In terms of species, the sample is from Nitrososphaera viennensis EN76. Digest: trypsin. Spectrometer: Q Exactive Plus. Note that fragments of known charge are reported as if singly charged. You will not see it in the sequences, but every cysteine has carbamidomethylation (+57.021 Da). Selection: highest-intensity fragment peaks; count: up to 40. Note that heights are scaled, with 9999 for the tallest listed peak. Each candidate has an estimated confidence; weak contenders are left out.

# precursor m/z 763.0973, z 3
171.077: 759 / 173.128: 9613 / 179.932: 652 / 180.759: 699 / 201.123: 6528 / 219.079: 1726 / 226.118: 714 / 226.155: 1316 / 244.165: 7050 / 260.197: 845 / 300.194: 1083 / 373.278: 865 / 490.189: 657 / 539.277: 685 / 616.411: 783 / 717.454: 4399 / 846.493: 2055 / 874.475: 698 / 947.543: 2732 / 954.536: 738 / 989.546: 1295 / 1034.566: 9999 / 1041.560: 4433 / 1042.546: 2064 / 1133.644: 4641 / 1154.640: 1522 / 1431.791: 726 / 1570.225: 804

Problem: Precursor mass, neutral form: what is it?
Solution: Taking the proton mass 1.00728 off the m/z and then multiplying by 3 gives 2286.270 Da.

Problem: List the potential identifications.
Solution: SIVEGEIKNAIVSTETSGVILK, probability 99%

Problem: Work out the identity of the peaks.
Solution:
| m/z | ion |
|---|---|
| 173.128 | a2 |
| 201.123 | b2 |
| 260.197 | y2 |
| 300.194 | b3 |
| 373.278 | y3 |
| 616.411 | y6 |
| 717.454 | y7 |
| 846.493 | y8 |
| 947.543 | y9 |
| 1034.566 | y10 |
| 1041.560 | b10 |
| 1133.644 | y11 |
| 1154.640 | b11 |
| 1431.791 | y14 |

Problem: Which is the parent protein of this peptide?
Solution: Probable translation initiation factor IF-2 (aIF-2, A0A060HQ01), residues 340 to 361.

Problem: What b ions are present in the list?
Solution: b2, b3, b10 and b11.

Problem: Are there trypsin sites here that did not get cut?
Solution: The chain stayed uncut after K8, which makes 1.